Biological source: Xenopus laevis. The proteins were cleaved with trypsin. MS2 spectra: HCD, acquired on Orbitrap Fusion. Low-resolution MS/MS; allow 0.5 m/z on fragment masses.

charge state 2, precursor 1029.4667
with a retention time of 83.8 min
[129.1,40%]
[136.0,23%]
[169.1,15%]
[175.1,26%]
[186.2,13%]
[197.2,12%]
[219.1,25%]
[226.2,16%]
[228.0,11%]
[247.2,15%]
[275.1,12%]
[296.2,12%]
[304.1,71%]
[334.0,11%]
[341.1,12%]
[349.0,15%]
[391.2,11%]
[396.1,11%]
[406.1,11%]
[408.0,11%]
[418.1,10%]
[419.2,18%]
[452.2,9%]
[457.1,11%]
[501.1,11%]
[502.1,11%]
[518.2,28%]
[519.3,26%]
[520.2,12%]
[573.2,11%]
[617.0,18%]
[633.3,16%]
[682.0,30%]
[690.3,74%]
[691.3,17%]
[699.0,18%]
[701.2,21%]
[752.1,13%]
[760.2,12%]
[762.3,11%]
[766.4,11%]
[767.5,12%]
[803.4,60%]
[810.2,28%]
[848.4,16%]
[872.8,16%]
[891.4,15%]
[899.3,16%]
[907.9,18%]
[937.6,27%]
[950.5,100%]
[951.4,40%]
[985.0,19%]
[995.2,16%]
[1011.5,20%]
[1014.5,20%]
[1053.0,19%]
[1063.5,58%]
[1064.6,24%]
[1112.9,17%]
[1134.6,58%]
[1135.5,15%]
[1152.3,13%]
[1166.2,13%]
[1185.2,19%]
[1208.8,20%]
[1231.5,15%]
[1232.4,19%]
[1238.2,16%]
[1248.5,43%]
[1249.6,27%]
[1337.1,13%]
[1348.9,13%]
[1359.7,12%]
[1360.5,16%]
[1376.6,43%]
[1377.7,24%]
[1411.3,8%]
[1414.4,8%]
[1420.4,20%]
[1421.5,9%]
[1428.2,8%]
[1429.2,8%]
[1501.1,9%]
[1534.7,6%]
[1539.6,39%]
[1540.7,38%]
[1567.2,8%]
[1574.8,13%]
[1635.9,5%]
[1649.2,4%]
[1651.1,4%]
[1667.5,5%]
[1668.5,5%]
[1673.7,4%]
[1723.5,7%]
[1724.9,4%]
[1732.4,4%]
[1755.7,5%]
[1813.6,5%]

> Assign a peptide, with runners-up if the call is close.
1. DMSGQYQNALFLGDVDER - 0.99

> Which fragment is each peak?
m/z 136.0: imm Y
m/z 175.1: y1
m/z 219.1: a2
m/z 247.2: b2
m/z 304.1: y2
m/z 334.0: b3
m/z 391.2: b4
m/z 419.2: y3
m/z 501.1: b5-18
m/z 518.2: y4
m/z 633.3: y5
m/z 690.3: y6
m/z 691.3: y6 M+1
m/z 803.4: y7
m/z 810.2: b7
m/z 950.5: y8
m/z 951.4: y8 M+1
m/z 1063.5: y9
m/z 1064.6: y9 M+1
m/z 1134.6: y10
m/z 1135.5: y10 M+1
m/z 1248.5: y11
m/z 1249.6: y11 M+1
m/z 1376.6: y12
m/z 1377.7: y12 M+1
m/z 1539.6: y13
m/z 1724.9: y15

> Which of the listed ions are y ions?
y1, y2, y3, y4, y5, y6, y7, y8, y9, y10, y11, y12, y13 and y15.

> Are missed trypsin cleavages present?
None.